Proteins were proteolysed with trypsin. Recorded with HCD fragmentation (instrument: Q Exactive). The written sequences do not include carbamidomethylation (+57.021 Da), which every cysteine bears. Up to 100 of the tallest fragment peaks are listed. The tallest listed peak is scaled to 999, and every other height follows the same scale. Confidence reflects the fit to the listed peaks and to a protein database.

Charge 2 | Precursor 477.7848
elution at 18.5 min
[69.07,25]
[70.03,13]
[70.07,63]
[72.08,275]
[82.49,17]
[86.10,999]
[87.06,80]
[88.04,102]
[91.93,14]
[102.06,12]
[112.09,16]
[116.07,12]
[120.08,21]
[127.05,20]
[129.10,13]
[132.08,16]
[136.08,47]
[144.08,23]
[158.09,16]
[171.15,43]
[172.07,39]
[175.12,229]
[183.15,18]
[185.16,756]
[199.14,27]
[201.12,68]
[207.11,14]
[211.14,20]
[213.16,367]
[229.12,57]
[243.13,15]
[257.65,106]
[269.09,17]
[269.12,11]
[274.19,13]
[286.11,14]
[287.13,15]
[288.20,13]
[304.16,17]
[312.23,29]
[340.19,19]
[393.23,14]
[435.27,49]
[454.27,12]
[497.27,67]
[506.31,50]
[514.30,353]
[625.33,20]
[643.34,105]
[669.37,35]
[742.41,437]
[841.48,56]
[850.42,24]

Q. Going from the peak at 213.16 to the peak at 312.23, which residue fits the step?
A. Gap of 99.07 observed, consistent with residue mass 99.07 for valine (V).

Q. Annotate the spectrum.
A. 86.10 immonium L/I, 185.16 a2, 742.41 y6, 213.16 b2, 514.30 y4, 72.08 immonium V, 175.12 y1, 257.65 y4(2+), 643.34 y5, 201.12 int. VE-CO, 497.27 y4-NH3, 70.07 immonium P, 229.12 int. VE, 841.48 y7, 171.15 int. VV-CO, 312.23 b3, 199.14 int. VV, 625.33 y5-H2O, 211.14 int. PL, 340.19 int. EPL, 183.15 int. PL-CO, 304.16 y2, 158.09 y1-NH3, 112.09 immonium R-NH3, 287.13 y2-NH3, 243.13 int. LE, 102.06 immonium E

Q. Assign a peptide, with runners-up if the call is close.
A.
1) IVVEPLER - 0.99

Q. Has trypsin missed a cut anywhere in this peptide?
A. Zero.